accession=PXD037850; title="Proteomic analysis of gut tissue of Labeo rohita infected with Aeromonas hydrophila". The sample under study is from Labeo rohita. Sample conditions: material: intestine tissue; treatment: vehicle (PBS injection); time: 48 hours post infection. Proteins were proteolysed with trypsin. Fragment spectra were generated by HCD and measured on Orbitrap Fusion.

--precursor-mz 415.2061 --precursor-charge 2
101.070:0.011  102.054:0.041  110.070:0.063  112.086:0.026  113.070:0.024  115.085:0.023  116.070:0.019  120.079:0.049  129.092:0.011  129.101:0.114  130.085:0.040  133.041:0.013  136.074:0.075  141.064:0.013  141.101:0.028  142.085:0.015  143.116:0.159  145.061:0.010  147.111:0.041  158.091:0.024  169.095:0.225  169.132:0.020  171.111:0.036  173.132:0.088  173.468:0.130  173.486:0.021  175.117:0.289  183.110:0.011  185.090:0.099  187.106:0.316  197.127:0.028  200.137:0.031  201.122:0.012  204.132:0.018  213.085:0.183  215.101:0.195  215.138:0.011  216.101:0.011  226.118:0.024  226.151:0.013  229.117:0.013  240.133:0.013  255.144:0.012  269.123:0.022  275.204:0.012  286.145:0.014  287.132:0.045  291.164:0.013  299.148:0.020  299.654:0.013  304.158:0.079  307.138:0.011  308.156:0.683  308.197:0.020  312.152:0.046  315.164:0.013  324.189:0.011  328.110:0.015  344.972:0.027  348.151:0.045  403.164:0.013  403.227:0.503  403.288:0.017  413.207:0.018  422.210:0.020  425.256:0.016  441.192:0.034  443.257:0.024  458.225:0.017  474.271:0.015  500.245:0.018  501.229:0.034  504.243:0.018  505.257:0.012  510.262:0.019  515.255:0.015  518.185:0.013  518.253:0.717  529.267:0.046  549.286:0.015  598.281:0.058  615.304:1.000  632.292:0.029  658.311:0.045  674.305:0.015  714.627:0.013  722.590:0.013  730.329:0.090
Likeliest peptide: VDPDVER, probability 99%
Calculated monoisotopic mass: 828.3977 Da
Precursor neutral mass: 828.398 Da
Residues whose order the peaks leave open: none
Labelled peaks: immonium E = 102.054 | immonium R-NH3 = 112.086 | y1-NH3 = 158.091 | y1 = 175.117 | internal-DP-CO = 185.090 | a2 = 187.106 | internal-VE-CO = 201.122 | internal-DP = 213.085 | b2 = 215.101 | internal-VE = 229.117 | y2-H2O = 286.145 | y2-NH3 = 287.132 | y5-H2O++ = 299.148 | y2 = 304.158 | y5++ = 308.156 | b3 = 312.152 | internal-DPD = 328.110 | y3 = 403.227 | internal-PDVE = 441.192 | y4-H2O = 500.245 | y4-NH3 = 501.229 | y4 = 518.253 | y5-NH3 = 598.281 | y5 = 615.304 | y6 = 730.329